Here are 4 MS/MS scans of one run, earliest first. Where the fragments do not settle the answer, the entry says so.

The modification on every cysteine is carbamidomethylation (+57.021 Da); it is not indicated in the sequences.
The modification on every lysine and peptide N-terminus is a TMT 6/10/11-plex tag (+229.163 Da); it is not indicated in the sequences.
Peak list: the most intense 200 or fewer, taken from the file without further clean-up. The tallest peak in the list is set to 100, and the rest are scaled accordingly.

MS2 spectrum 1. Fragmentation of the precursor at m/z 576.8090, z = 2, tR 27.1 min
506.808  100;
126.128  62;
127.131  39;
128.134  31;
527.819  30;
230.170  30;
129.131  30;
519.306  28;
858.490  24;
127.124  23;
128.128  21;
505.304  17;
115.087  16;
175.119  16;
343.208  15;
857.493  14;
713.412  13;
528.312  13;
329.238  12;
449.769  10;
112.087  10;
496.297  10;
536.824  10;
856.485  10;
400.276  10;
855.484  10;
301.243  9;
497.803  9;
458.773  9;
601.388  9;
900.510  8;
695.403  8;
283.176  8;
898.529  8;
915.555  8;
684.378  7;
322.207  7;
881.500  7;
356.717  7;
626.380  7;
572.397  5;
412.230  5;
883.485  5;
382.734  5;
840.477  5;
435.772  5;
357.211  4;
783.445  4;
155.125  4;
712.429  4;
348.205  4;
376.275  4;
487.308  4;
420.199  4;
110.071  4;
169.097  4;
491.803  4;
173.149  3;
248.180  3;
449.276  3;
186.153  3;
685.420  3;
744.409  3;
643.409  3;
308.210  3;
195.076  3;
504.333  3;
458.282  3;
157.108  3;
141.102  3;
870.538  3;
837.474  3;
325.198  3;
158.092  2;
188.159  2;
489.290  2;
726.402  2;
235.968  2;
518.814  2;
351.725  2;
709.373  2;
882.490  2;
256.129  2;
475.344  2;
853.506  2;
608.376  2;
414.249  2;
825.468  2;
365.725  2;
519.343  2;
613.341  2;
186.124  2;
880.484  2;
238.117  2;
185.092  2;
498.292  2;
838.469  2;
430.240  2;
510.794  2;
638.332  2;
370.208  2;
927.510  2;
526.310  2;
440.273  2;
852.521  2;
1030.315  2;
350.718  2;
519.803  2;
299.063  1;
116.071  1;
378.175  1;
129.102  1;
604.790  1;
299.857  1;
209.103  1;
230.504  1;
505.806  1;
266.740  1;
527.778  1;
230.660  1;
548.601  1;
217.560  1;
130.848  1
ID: VASRS[Phospho]PAR 99%
Mods: phosphorylation on S5 | Observed mass: 1151.603 Da
Ions assigned: 112.087 -> Imm-R-NH3, 126.128 -> tag reporter, 127.124 -> tag reporter, 127.131 -> tag reporter, 128.128 -> tag reporter, 128.134 -> tag reporter, 129.131 -> tag reporter, 157.108 -> y1-H2O, 158.092 -> y1-NH3, 175.119 -> y1, 230.170 -> tag ion, 301.243 -> a1, 322.207 -> b4 2+, 325.198 -> y3-H2O, 329.238 -> b1, 343.208 -> y3, 356.717 -> b5-H3PO4 2+, 400.276 -> b2, 412.230 -> y4-H3PO4, 487.308 -> b3, 527.819 -> precursor-H3PO4 2+, 626.380 -> b4-NH3, 643.409 -> b4, 712.429 -> b5-H3PO4, 726.402 -> y7-H3PO4

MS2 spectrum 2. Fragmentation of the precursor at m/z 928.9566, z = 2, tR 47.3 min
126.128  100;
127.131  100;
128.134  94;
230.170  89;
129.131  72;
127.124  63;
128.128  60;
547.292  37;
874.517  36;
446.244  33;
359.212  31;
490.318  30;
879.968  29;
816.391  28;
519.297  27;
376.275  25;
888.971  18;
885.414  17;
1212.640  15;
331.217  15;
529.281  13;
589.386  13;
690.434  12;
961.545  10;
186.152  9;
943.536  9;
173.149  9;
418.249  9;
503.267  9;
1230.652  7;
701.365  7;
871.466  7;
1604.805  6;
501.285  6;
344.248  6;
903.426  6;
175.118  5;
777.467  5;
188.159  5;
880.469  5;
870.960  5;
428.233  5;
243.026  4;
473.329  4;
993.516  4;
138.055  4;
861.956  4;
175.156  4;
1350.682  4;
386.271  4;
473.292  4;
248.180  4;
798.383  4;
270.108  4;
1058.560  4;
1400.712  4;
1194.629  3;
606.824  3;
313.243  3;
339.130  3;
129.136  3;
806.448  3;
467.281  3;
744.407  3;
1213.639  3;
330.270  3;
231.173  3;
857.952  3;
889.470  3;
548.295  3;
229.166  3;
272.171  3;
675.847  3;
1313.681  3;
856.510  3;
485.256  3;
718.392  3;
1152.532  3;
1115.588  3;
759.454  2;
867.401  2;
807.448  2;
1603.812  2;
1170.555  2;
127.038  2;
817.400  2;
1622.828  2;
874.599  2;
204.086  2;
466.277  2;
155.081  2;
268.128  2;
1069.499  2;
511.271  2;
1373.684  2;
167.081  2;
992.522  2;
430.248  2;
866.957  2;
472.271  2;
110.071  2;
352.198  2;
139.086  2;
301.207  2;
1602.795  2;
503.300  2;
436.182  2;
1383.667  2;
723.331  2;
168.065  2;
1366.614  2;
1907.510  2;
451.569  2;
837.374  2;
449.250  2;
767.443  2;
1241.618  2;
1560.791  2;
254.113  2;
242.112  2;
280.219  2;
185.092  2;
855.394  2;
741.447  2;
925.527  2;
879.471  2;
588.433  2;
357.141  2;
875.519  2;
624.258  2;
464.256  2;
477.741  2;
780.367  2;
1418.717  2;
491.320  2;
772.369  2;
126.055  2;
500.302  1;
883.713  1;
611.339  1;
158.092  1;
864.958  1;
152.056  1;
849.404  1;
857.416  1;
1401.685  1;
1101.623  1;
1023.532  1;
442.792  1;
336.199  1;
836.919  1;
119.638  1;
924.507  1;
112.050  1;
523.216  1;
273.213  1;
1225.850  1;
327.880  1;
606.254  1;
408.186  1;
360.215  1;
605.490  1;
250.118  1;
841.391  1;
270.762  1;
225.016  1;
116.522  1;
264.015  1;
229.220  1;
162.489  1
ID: ESTPGDS[Phospho]PSTVNK 99%
Mods: phosphorylation on S7 | Observed mass: 1855.899 Da
Ions assigned: 126.128 -> tag reporter, 127.124 -> tag reporter, 127.131 -> tag reporter, 128.128 -> tag reporter, 128.134 -> tag reporter, 129.131 -> tag reporter, 129.136 -> tag reporter, 155.081 -> int PG, 167.081 -> int PS-H2O, 185.092 -> int PS, 230.170 -> tag ion, 231.173 -> tag ion iso1, 270.108 -> int PGD, 331.217 -> a1, 359.212 -> b1, 360.215 -> b1 iso1, 376.275 -> y1, 418.249 -> a2, 428.233 -> b2-H2O, 446.244 -> b2, 472.271 -> y7-H3PO4 2+, 473.292 -> y2-NH3, 490.318 -> y2, 491.320 -> y2 iso1, 519.297 -> a3, 529.281 -> b3-H2O, 547.292 -> b3, 548.295 -> b3 iso1, 589.386 -> y3, 606.824 -> y10-H3PO4 2+, 690.434 -> y4, 701.365 -> b5, 759.454 -> y5-H2O, 777.467 -> y5, 798.383 -> b6-H2O, 816.391 -> b6, 817.400 -> b6 iso1, 856.510 -> y6-H2O, 874.517 -> y6, 875.519 -> y6 iso1, 879.968 -> precursor-H3PO4 2+, 880.469 -> precursor-H3PO4 2+ iso1, 885.414 -> b7-H3PO4, 943.536 -> y7-H3PO4, 1058.560 -> y8-H3PO4, 1069.499 -> b9-H3PO4, 1115.588 -> y9-H3PO4, 1170.555 -> b10-H3PO4, 1212.640 -> y10-H3PO4, 1213.639 -> y10-H3PO4 iso1, 1313.681 -> y11-H3PO4, 1383.667 -> b12-H3PO4, 1400.712 -> y12-H3PO4

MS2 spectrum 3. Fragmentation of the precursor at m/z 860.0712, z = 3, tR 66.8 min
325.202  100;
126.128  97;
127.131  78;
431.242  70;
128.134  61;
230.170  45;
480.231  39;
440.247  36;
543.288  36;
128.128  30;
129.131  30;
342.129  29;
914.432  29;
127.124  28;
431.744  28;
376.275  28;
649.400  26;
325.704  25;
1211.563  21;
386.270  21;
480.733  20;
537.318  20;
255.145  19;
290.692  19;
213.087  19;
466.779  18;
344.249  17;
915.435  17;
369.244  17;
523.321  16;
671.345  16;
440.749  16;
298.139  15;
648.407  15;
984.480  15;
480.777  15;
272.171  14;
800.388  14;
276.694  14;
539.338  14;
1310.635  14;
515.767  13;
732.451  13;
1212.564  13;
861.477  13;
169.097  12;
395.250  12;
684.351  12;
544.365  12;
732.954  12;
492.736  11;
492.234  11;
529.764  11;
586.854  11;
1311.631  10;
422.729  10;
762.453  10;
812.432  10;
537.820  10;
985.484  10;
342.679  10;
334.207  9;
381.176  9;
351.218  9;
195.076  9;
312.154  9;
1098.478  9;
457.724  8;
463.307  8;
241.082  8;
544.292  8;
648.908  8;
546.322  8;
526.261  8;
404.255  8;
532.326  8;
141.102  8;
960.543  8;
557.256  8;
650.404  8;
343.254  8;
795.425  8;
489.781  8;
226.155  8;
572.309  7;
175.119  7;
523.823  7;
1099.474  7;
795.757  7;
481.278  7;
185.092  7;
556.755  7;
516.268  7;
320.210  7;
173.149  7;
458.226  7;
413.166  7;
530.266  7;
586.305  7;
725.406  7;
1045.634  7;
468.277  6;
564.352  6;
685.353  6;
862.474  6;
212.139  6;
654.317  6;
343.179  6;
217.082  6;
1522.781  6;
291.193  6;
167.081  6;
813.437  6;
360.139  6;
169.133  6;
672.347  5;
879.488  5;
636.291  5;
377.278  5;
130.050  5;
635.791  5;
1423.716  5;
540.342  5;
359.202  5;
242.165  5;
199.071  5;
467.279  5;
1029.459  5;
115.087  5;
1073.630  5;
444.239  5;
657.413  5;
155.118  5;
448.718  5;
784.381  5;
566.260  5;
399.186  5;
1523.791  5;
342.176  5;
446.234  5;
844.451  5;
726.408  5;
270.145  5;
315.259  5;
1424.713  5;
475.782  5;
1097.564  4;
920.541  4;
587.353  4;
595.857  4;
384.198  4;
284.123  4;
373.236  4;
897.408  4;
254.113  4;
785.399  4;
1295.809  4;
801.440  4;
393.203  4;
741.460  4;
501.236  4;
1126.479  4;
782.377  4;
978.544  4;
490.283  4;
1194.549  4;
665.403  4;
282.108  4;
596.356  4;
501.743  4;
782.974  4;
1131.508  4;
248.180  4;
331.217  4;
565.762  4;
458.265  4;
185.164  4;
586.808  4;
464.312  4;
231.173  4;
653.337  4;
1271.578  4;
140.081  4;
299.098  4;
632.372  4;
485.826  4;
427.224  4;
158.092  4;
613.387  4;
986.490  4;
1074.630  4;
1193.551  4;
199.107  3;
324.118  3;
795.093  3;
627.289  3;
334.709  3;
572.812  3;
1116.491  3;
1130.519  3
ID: THTDTES[Phospho]EASILGDSGEYK 80% or THTDT[Phospho]ESEASILGDSGEYK 10%
Observed mass: 2577.192 Da
Ions assigned (first sequence): 126.128 -> tag reporter, 127.124 -> tag reporter, 127.131 -> tag reporter, 128.128 -> tag reporter, 128.134 -> tag reporter, 129.131 -> tag reporter, 230.170 -> tag ion, 231.173 -> tag ion iso1, 331.217 -> b1, 342.679 -> b4 2+, 343.179 -> b4 2+ iso1, 376.275 -> y1, 377.278 -> y1 iso1, 384.198 -> b5-H2O 2+, 393.203 -> b5 2+, 448.718 -> b6-H2O 2+, 457.724 -> b6 2+, 458.226 -> b6 2+ iso1, 468.277 -> b2, 492.234 -> b7-H3PO4 2+, 492.736 -> b7-H3PO4 2+ iso1, 539.338 -> y2, 540.342 -> y2 iso1, 556.755 -> b8-H3PO4 2+, 557.256 -> b8-H3PO4 2+ iso1, 635.791 -> b10-H3PO4 2+, 636.291 -> b10-H3PO4 2+ iso1, 684.351 -> b4, 685.353 -> b4 iso1, 725.406 -> y4, 726.408 -> y4 iso1, 785.399 -> b5, 812.432 -> y5, 813.437 -> y5 iso1, 897.408 -> y14 2+, 914.432 -> b6, 915.435 -> b6 iso1, 984.480 -> y7, 985.484 -> y7 iso1, 986.490 -> y7 iso2, 1097.564 -> y8

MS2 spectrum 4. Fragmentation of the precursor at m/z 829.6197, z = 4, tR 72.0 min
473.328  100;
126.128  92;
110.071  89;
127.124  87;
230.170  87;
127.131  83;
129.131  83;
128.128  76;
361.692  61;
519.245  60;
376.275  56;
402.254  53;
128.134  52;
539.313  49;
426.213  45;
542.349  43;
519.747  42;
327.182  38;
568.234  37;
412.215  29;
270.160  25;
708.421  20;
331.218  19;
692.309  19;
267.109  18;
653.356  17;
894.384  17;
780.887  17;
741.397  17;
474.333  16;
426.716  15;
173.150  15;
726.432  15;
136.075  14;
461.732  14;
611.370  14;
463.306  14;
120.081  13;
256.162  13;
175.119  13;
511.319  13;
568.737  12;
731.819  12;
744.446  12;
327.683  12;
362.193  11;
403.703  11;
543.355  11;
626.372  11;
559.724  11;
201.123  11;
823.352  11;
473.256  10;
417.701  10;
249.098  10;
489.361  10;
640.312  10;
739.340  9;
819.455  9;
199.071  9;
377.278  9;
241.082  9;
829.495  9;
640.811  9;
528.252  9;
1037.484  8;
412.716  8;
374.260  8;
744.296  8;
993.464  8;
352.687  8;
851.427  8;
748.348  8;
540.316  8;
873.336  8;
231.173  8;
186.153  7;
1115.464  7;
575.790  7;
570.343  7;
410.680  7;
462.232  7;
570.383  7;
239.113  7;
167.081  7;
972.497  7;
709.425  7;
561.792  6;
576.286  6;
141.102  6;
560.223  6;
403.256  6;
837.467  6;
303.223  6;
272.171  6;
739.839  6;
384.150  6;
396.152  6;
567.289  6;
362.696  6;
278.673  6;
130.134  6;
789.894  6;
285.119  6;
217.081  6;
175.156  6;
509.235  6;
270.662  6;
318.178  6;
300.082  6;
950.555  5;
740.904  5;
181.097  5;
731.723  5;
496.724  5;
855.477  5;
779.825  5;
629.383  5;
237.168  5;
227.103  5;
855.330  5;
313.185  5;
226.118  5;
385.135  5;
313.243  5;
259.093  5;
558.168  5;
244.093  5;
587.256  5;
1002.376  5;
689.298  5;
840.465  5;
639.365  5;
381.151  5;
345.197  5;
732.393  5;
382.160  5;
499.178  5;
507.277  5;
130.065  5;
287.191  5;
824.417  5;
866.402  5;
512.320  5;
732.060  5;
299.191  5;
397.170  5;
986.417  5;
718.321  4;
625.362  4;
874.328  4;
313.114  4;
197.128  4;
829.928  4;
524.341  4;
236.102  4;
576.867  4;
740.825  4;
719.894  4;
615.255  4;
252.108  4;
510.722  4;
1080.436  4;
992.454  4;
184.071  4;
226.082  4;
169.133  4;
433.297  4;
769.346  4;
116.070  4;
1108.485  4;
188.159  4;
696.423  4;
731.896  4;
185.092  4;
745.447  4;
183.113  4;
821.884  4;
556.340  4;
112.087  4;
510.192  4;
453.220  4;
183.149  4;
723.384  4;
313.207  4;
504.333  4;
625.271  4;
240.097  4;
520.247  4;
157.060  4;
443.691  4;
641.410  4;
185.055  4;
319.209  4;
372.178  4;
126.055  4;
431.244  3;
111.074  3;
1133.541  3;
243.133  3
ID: TAHNS[Phospho]EADLEESFNEHELEPSS[Phospho]PK 90% or TAHNS[Phospho]EADLEES[Phospho]FNEHELEPSSPK 5%
Mods: phosphorylation on S5 and phosphorylation on S22 | Observed mass: 3314.450 Da
Ions assigned (first sequence): 110.071 -> Imm-H, 111.074 -> Imm-H iso1, 120.081 -> Imm-F, 126.128 -> tag reporter, 127.124 -> tag reporter, 127.131 -> tag reporter, 128.128 -> tag reporter, 128.134 -> tag reporter, 129.131 -> tag reporter, 130.134 -> tag reporter, 167.081 -> int PS-H2O, 185.092 -> int PS, 199.071 -> int ES-H2O, 217.081 -> int ES, 226.082 -> int NE-H2O, 227.103 -> int EP, 230.170 -> tag ion, 231.173 -> tag ion iso1, 237.168 -> y2 2+, 239.113 -> int EH-CO, 241.082 -> int EE-H2O, 243.133 -> int LE, 244.093 -> int NE, 249.098 -> int EH-H2O, 252.108 -> int HN, 259.093 -> int EE, 267.109 -> int EH, 270.160 -> b3 2+, 270.662 -> b3 2+ iso1, 303.223 -> a1, 318.178 -> b4-H2O 2+, 327.182 -> b4 2+, 327.683 -> b4 2+ iso1, 331.218 -> b1, 361.692 -> b5-H3PO4 2+, 362.193 -> b5-H3PO4 2+ iso1, 362.696 -> b5-H3PO4 2+ iso2, 372.178 -> int LEE, 374.260 -> a2, 376.275 -> y1, 377.278 -> y1 iso1, 381.151 -> int NEH, 396.152 -> int EHE, 402.254 -> b2, 403.256 -> b2 iso1, 403.703 -> y5-H2O 2+, 410.680 -> b5 2+, 426.213 -> b6-H3PO4 2+, 426.716 -> b6-H3PO4 2+ iso1, 461.732 -> b7-H3PO4 2+, 462.232 -> b7-H3PO4 2+ iso1, 473.328 -> y2, 474.333 -> y2 iso1, 509.235 -> int EHEL, 510.192 -> int NEHE, 510.722 -> b7 2+, 511.319 -> a3, 512.320 -> a3 iso1, 519.245 -> b8-H3PO4 2+, 519.747 -> b8-H3PO4 2+ iso1, 520.247 -> b8-H3PO4 2+ iso2, 539.313 -> b3, 540.316 -> b3 iso1, 542.349 -> y3-H3PO4, 543.355 -> y3-H3PO4 iso1, 559.724 -> b8-NH3 2+, 560.223 -> b8-NH3 2+ iso1, 568.234 -> b8 2+, 568.737 -> b8 2+ iso1, 575.790 -> b9-H3PO4 2+, 576.286 -> b9-H3PO4 2+ iso1, 625.362 -> a4, 629.383 -> y4-H3PO4, 640.312 -> b10-H3PO4 2+, 640.811 -> b10-H3PO4 2+ iso1, 653.356 -> b4, 689.298 -> b10 2+, 726.432 -> y5-H3PO4, 748.348 -> b12-H3PO4 2+, 821.884 -> b13-H3PO4 2+, 824.417 -> y5, 851.427 -> b6-H3PO4, 855.477 -> y6-H3PO4, 1037.484 -> b8-H3PO4

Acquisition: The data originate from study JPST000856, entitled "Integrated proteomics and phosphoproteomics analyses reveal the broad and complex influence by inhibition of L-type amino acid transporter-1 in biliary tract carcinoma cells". Taxonomy: Homo sapiens. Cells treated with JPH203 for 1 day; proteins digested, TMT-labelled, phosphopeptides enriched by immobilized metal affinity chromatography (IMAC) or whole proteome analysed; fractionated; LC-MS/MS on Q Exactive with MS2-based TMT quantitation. Sample conditions: strain: HuCCT1; material: biliary tract cancer cells; extract: IMAC phosphopeptide enrichment. Digest: trypsin. Instrument = Q Exactive.